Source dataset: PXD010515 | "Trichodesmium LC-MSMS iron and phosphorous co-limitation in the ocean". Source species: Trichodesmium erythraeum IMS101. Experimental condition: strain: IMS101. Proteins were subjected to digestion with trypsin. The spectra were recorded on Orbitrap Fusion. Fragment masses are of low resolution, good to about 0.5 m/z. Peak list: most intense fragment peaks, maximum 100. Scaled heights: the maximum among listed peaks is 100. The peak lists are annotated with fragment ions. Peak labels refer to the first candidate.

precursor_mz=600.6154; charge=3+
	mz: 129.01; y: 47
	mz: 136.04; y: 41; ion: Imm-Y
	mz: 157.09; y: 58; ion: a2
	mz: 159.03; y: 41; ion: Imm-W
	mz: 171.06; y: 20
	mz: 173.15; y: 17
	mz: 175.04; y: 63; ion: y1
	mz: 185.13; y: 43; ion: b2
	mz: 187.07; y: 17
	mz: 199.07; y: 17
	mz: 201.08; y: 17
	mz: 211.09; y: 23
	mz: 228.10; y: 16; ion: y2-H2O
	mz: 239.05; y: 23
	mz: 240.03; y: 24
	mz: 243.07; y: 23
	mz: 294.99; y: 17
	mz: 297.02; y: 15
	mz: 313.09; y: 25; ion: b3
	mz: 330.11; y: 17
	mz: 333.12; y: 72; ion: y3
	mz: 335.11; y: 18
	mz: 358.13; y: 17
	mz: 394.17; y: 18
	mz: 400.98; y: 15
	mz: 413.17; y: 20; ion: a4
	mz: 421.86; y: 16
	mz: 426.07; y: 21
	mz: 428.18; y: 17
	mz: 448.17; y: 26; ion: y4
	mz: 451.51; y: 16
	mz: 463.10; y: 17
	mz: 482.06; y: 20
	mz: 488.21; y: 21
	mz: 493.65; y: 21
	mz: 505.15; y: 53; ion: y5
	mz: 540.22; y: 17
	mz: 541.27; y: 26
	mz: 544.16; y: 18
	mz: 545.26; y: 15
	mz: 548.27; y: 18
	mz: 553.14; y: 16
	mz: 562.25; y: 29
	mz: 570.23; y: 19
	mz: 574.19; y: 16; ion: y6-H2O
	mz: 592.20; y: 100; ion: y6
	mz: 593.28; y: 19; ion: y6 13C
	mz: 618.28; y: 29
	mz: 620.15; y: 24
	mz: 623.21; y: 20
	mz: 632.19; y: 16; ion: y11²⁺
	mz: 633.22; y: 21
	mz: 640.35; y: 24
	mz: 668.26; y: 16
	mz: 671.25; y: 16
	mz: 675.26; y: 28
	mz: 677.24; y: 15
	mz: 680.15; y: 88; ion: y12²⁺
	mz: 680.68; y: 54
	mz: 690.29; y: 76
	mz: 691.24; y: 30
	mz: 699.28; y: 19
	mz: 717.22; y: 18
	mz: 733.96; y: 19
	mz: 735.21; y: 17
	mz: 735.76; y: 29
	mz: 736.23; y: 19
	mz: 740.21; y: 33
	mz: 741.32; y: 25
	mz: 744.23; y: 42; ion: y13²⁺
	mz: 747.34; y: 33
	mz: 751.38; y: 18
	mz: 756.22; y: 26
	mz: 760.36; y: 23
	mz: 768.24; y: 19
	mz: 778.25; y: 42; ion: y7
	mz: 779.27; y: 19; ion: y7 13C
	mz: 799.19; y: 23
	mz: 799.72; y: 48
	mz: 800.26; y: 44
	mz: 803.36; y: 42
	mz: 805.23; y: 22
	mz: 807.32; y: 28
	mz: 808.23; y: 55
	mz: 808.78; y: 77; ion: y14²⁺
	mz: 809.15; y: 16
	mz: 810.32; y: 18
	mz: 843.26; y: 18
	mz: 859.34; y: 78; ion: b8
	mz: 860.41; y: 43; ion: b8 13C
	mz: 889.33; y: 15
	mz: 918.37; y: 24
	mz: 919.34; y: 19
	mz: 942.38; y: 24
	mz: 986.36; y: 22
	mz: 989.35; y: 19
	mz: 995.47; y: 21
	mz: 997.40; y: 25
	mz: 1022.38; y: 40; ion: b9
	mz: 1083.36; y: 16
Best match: AIQQPALDYWSGDSAR with a sodium ion in place of a proton (+21.982 Da); the site is not settled [fairly high]
Protein: Probable fructose-bisphosphate aldolase class 1 (Tery_1687, Q114W6)
Residues: 297-312
Observed mass: 1798.824 Da